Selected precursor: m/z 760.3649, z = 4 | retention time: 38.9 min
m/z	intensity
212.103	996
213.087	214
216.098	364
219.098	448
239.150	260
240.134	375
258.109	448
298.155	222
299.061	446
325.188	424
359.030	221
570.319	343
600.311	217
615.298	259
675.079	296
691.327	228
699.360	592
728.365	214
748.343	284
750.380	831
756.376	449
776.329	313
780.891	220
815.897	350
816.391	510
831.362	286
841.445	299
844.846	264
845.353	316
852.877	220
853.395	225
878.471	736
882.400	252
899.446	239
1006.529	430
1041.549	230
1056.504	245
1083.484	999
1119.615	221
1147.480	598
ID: WRQVEGM(ox)EDWKQDSQLQKAREDIF
Assignment confidence: 90%
Formula: C132H200N38O43S; Theoretical neutral mass: 3037.4352 Da; Cleavages seen: 9 of 23; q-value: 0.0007; From protein: Zinc-alpha-2-glycoprotein (AZGP1, P25311); Residues: 74-97; Residues the ladder does not order: W1-V4, M7-D9, W10-D13, S14-Q15, A19-F24
Matched peaks: 570.319 -> b4+, 699.360 -> b5+, 750.380 -> y6+, 756.376 -> b6+, 780.891 -> y13-NH3++, 852.877 -> b13++, 878.471 -> y7+, 1006.529 -> y8+, 1083.484 -> b9-CH4SO+, 1119.615 -> y9+, 1147.480 -> b9+

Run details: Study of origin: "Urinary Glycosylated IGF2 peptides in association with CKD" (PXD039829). The sample comes from Homo sapiens. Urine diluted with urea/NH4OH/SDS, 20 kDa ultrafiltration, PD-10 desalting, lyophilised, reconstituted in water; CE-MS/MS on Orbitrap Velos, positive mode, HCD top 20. Recorded for this sample: material: urine; method: CE-MS/MS, Orbitrap Velos, positive mode, HCD. No digest: the peptides were measured without adding a protease.